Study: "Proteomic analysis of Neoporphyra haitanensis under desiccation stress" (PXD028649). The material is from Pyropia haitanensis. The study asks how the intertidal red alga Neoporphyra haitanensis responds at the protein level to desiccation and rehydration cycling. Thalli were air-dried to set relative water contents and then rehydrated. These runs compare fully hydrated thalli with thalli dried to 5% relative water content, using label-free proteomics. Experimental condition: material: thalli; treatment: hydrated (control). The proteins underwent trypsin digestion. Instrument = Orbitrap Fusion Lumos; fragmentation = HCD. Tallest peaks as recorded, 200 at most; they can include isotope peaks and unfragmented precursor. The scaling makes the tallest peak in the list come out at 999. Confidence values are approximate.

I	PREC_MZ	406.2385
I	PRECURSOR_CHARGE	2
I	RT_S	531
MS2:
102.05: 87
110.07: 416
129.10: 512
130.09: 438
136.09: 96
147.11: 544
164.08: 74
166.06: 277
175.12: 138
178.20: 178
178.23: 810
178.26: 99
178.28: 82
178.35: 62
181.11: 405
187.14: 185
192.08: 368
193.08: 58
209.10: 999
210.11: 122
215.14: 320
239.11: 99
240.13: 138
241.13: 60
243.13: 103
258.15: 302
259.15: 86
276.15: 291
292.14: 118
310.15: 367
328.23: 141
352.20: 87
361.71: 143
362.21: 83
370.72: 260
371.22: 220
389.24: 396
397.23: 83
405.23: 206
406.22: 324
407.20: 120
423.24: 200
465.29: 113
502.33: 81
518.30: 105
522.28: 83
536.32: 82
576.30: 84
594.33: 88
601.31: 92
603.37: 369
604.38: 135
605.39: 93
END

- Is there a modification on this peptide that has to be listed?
  No, none.

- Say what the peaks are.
  147.11 is y_1 +K, 276.15 is y_2 +E, 389.24 is y_3 +L, 502.33 is y_4 +I, 603.37 is y_5 +T, 370.72 is y_6^2 +H, 209.10 is b_2 +AH, 310.15 is b_3 +T, 423.24 is b_4 +I, 536.32 is b_5 +L, 129.10 is y_1-H2O, 130.09 is y_1-NH3, 258.15 is y_2-H2O, 361.71 is y_6-H2O^2, 362.21 is y_6-NH3^2, 292.14 is b_3-H2O, 518.30 is b_5-H2O, 181.11 is a_2, 397.23 is precursor-H2O^2, 187.14 is int(TI-CO), 215.14 is int(TI), 239.11 is int(HT), 243.13 is int(LE), 352.20 is int(HTI), 102.05 is E immonium, 110.07 is H immonium, 210.11 is b_2 isotope, 259.15 is y_2-H2O isotope, 371.22 is y_6^2 isotope, 604.38 is y_5 isotope

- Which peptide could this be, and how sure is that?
  AHTILEK
Est. probability: 99%